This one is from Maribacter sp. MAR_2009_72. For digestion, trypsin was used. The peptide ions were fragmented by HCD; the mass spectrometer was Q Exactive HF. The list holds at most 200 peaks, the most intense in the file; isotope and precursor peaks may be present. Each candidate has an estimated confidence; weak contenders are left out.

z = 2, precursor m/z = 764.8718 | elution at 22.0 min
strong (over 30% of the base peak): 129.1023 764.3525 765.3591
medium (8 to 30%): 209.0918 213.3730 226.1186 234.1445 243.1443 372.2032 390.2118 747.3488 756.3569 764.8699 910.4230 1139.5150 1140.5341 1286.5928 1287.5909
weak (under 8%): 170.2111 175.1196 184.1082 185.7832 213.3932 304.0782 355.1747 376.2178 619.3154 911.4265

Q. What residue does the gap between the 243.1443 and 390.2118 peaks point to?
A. The observed gap, 147.0675, agrees with the residue mass of phenylalanine (F), 147.0684.

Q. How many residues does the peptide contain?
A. Residues: 13.

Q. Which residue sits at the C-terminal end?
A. Lysine, symbol K.

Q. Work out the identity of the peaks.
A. y2 +SK = 234.1445 | y4 +AA = 376.2178 | y8 = 910.4230 | y10 +TQ = 1139.5150 | y11 +F = 1286.5928 | b2 +NK = 243.1443 | b3 +F = 390.2118 | b5 +TQ = 619.3154 | y1-H2O = 129.1023 | b2-NH3 = 226.1186 | b3-H2O = 372.2032 | parent-NH3 2+ = 756.3569 | parent 2+ = 764.8699 | y8 iso1 = 911.4265 | y11 iso1 = 1287.5909

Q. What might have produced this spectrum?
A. NKFTQYQNEAASK
Confidence: high, 99%

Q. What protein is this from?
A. Outer membrane protein (SAMN05192545_2729, A0ABY0URP3, Maribacter dokdonensis), residues 69 to 81.

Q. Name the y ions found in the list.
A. y2, y4, y8, y10 and y11.

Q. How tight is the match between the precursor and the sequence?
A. The theoretical m/z is 764.8732, which gives an error of -1.8 ppm.